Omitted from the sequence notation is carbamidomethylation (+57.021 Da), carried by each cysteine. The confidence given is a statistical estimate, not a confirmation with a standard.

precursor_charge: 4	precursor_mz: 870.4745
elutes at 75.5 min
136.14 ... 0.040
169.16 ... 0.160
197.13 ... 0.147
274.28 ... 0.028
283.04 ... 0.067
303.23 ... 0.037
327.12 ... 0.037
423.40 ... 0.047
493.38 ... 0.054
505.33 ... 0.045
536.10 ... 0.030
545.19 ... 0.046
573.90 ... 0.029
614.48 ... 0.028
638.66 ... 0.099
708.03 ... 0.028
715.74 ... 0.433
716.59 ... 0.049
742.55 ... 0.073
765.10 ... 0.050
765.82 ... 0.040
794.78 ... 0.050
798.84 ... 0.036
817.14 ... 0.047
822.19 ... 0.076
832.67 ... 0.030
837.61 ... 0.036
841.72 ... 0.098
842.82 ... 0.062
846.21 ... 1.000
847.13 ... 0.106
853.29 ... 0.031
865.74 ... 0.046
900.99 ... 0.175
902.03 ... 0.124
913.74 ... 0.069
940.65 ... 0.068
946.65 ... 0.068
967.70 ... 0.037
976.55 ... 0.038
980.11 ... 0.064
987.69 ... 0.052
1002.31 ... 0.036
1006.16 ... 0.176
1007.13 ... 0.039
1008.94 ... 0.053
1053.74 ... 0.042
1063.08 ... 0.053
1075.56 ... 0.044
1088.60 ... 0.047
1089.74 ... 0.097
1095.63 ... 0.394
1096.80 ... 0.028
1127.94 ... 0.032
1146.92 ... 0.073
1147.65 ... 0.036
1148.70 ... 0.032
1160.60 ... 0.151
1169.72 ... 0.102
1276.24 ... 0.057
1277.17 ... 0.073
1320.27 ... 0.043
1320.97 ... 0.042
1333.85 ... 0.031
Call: VPPYSVVVSGTTPGKPLPDGTPGPGLYCAVIVKR
Match confidence: fairly confident
Close rivals: none found
Chemical formula: C159H256N40O45S
Monoisotopic mass: 3477.8694 Da
Precursor error: -0.1 ppm
Share of listed intensity explained: 30%
Backbone bonds with an ion: 9 of 33
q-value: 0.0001
Protein: 2,3,4,5-tetrahydropyridine-2,6-dicarboxylate N-succinyltransferase (dapD, A9W317)
Position in protein: 230-263
Measured neutral mass: 3477.869 Da
Fragment annotation: 303.23: y2, 614.48: y5, 423.40: y7(2+), 715.74: y13(2+), 1146.92: y22(2+), 1276.24: y25(2+), 197.13: b2, 742.55: b7, 841.72: b8, 1160.60: y10-18, 967.70: b10-18, 1169.72: b12-18, 169.16: a2, 638.66: y11(2+) or y18(3+), 136.14: Imm-Y, 842.82: b8+i

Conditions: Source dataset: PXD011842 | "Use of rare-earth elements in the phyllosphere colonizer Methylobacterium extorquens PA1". The material is from Methylorubrum extorquens PA1. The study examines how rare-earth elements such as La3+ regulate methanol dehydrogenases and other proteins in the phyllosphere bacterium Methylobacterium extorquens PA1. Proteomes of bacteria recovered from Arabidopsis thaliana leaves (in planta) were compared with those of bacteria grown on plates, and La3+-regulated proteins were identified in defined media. Recorded for this sample: strain: PA1; material: bacterial cells. Cleaved with trypsin. The mass spectrometer used was Orbitrap Fusion, with HCD as the fragmentation method. Fragment masses are of low resolution, good to about 0.5 m/z.